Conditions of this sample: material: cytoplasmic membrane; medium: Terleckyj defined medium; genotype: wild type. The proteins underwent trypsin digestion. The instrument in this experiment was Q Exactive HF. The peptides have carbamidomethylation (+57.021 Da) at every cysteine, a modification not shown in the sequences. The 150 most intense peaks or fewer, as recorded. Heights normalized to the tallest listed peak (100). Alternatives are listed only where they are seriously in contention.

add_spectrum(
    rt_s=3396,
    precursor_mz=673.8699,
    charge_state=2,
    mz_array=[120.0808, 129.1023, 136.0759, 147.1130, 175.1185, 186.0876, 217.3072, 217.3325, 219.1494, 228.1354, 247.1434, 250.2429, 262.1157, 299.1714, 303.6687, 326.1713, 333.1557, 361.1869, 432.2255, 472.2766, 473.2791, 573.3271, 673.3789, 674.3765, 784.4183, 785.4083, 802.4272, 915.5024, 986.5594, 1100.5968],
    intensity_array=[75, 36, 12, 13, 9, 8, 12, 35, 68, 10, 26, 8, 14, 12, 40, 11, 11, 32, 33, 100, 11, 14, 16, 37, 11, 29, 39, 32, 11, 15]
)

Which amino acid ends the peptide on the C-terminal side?
K, that is, lysine.

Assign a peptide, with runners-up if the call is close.
VFNAIQTTPLDK, 99%

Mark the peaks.
120.0808,imm(F)
129.1023,y1-H2O+
147.1130,y1+
186.0876,NA internal
219.1494,a2+
247.1434,b2+
299.1714,NAI internal
326.1713,PLD internal
333.1557,FNA internal
361.1869,b3+
432.2255,b4+
472.2766,y4+
473.2791,y4+ isotope
573.3271,y5+
784.4183,y7-H2O+
785.4083,y7-NH3+
802.4272,y7+
915.5024,y8+
986.5594,y9+
1100.5968,y10+

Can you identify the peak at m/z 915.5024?
It is y8+ at m/z 915.5024: the last 8 residues (IQTTPLDK), charge 1+.

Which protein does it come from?
Uracil-DNA glycosylase (ung, Q8DTV8), residues 42 to 53.

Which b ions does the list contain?
b2, b3 and b4.

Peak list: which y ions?
y1, y4, y5, y7, y8, y9 and y10.